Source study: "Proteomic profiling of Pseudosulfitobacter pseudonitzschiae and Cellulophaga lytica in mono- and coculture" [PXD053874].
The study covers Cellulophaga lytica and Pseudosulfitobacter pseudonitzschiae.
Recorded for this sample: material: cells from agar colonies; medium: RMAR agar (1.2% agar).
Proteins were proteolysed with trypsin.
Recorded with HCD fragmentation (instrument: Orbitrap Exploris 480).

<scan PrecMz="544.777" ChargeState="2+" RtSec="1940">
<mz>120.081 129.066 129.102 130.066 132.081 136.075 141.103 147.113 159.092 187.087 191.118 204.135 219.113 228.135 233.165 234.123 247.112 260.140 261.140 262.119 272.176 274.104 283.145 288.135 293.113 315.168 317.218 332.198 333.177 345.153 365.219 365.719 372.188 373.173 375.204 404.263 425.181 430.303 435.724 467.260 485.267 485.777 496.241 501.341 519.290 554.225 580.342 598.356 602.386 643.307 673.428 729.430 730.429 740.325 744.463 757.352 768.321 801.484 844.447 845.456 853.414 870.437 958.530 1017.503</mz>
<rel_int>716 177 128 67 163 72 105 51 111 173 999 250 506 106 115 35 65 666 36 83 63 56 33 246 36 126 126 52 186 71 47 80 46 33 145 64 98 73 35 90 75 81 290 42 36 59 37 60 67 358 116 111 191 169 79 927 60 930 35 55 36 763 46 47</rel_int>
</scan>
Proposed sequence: AFINFYEGK [99%]
Mods: none
Formula: C53H73N11O14
Calculated mass: 1087.5338 Da
Share of listed intensity explained: 57%
Bonds covered: 8 of 8
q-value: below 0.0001
From protein: Amidophosphoribosyltransferase (Celly_1248, F0RGP7)
Protein positions: 619-627
Interpreted peaks:
  120.081 F immonium
  129.102 y1-H2O
  136.075 Y immonium
  147.113 y1
  191.118 a2
  204.135 y2
  219.113 b2
  228.135 internal-IN
  234.123 internal-NF-CO
  262.119 internal-NF
  293.113 internal-YE
  315.168 y3-H2O
  332.198 b3
  333.177 y3
  375.204 internal-FIN
  425.181 internal-NFY
  435.724 y7^2
  496.241 y4
  554.225 internal-NFYE
  643.307 y5
  740.325 y6-NH3
  757.352 y6
  853.414 y7-NH3
  870.437 y7
  1017.503 y8
Apparently also in the isolation window: IWTDGVIDPLDTRK (3+, m/z 543.63): y3 404.263, y4 519.290, y6 729.430, y7 844.447